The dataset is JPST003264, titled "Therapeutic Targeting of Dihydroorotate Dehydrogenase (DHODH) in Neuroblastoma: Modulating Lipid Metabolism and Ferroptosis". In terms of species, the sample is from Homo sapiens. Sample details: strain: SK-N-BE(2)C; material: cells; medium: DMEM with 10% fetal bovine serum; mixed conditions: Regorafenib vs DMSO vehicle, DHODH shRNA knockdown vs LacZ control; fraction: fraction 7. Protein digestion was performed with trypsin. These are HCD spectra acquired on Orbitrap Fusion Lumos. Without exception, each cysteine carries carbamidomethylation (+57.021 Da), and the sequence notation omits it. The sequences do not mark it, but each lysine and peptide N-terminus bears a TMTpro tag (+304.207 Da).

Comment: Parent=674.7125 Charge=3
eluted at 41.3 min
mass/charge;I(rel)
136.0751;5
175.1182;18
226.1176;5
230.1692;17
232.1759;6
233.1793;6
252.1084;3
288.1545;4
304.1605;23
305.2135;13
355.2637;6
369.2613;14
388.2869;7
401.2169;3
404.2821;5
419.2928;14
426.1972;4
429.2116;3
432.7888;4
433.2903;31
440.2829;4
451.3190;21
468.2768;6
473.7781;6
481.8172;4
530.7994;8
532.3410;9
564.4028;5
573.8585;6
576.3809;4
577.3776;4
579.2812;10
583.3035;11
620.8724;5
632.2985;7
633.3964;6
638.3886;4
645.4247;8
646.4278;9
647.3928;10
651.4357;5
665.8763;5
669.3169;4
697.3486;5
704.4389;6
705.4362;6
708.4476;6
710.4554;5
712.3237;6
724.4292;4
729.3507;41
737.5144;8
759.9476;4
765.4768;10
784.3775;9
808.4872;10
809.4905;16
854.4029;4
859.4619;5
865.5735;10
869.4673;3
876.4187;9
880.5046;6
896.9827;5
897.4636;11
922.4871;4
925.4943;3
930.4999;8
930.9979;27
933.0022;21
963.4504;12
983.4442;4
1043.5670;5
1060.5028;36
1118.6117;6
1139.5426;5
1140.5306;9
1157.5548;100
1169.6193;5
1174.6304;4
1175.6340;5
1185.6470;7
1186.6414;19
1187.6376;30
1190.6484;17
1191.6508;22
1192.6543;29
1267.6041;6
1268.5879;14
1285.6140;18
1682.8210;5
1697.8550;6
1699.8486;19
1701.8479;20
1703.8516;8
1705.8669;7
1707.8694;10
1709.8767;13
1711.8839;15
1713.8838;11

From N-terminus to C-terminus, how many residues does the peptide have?
13 amino acid residues.

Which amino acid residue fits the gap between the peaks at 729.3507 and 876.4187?
The match is phenylalanine (F): gap 147.0680, residue mass 147.0684.

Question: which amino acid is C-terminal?
Residue: arginine (R).

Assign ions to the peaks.
175.1182: y1; 304.1605: y2; 632.2985: y6; 729.3507: y7; 876.4187: y8; 963.4504: y9; 1060.5028: y10; 1157.5548: y11; 579.2812: y11(2+); 1285.6140: y12; 429.2116: y12(3+); 737.5144: b1; 369.2613: b1(2+); 865.5735: b2; 433.2903: b2(2+); 481.8172: b3(2+); 573.8585: b5(2+); 647.3928: b6(2+); 724.4292: b8(2+); 759.9476: b9(2+); 712.3237: y7-17; 1139.5426: y11-18; 1140.5306: y11-17; 1267.6041: y12-18; 1268.5879: y12-17; 638.3886: b6-18(2+); 226.1176: internal PGA; 426.1972: internal PGAAE; 305.2135: tag ion

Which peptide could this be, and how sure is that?
KQPPSFPGAAEER (99%)